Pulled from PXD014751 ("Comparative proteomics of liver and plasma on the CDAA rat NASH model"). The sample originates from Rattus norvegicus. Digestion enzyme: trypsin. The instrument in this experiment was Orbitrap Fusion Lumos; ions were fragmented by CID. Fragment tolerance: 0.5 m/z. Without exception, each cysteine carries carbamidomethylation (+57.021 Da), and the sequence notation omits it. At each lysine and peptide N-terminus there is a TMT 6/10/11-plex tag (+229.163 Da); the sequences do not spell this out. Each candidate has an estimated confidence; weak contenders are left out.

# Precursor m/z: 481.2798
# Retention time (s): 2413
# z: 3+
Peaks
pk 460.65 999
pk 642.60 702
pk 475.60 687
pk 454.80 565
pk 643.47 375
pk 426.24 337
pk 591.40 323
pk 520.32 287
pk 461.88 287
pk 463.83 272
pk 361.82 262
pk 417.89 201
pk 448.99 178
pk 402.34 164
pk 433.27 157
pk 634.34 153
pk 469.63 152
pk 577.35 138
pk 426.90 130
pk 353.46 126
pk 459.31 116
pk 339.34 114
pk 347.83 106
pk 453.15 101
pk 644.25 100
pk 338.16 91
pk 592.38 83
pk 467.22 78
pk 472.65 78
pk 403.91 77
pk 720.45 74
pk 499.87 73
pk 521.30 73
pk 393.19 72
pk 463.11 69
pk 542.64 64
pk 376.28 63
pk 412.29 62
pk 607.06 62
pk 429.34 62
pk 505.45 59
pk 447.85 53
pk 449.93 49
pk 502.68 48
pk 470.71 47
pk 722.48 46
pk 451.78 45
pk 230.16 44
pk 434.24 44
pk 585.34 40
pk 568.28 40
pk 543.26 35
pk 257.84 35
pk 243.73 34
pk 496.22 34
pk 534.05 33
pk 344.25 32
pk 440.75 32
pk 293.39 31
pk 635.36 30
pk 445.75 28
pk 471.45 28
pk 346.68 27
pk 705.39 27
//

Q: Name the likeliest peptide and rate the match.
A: RQAHEASGK
Confidence: 99%

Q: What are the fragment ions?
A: 361.82 b4++; 376.28 y1; 426.24 b5++; 433.27 y2; 434.24 y2 isotope; 475.60 parent-H2O+++; 520.32 y3; 521.30 y3 isotope; 585.34 b3; 591.40 y4; 592.38 y4 isotope; 720.45 y5; 722.48 b4

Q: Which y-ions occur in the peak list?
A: y1, y2, y3, y4 and y5.

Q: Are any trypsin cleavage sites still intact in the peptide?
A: The chain stayed uncut after R1, which makes 1.

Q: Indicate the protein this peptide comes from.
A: Argininosuccinate lyase (Asl, P20673), residues 385 to 393.